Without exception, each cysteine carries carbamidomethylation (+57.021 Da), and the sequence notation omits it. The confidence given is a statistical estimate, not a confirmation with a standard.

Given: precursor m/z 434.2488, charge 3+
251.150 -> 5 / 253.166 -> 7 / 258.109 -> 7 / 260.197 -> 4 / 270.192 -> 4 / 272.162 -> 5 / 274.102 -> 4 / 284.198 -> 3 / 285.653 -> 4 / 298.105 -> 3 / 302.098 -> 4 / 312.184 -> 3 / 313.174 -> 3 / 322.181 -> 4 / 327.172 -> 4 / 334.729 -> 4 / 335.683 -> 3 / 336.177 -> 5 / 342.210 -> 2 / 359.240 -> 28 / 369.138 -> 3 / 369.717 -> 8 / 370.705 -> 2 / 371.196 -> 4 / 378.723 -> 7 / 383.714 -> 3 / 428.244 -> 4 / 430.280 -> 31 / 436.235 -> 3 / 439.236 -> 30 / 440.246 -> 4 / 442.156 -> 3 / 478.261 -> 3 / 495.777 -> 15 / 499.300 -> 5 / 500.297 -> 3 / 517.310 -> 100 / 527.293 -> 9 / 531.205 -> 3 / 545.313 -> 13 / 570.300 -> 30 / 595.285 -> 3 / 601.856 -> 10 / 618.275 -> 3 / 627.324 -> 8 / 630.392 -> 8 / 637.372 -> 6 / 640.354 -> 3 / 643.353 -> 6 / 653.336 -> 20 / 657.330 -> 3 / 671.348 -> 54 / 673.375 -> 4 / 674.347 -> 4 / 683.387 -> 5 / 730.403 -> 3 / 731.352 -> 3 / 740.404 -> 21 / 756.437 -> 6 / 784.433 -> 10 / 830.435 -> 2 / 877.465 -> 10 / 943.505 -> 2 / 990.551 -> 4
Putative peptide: IRQGDTLSAIAR
ID confidence: 99%
Mods: none
Chemical formula: C54H97N19O18
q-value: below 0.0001
Source protein: LysM domain protein (MXAN_0563, Q1DEU1)
Residues the ladder does not order: I1-R2, Q3-D5, I10-R12
Fragment ions: 517.310 = y5; 671.348 = b6; 430.280 = y4; 570.300 = b5; 359.240 = y3; 653.336 = b6-H2O; 784.433 = b7; 630.392 = y6; 253.166 = b2-NH3; 756.437 = a7; 643.353 = a6; 336.177 = b6++; 272.162 = internal LSA; 499.300 = y5-H2O; 270.192 = b2; 428.244 = prec-H2O+++; 285.653 = b5++; 327.172 = b6-H2O++; 436.235 = b8++; 383.714 = b7-H2O++; 342.210 = y3-NH3
Likely interfering peptide: SGEDAALVIHGHGTGALK, 4+, precursor 433.98. Ions: 260.197 = y2; 274.102 = b3; 531.205 = b6; 683.387 = y7; 740.404 = y8; 877.465 = y9; 990.551 = y10

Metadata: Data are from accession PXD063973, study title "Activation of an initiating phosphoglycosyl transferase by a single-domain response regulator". The sample was taken from Myxococcus xanthus DK 1622. Cells grown exponentially in 1% CTT broth; whole-cell SLS lysis, trypsin digest and DIA, or biotin labelling, streptavidin pull-down and on-bead digest with DDA; nanoLC C18, Orbitrap Exploris 480, HCD. Sample conditions: strain: DK1622 background; material: cells. Proteins were proteolysed with trypsin. The peptide ions were fragmented by HCD; the mass spectrometer was Orbitrap Exploris 480.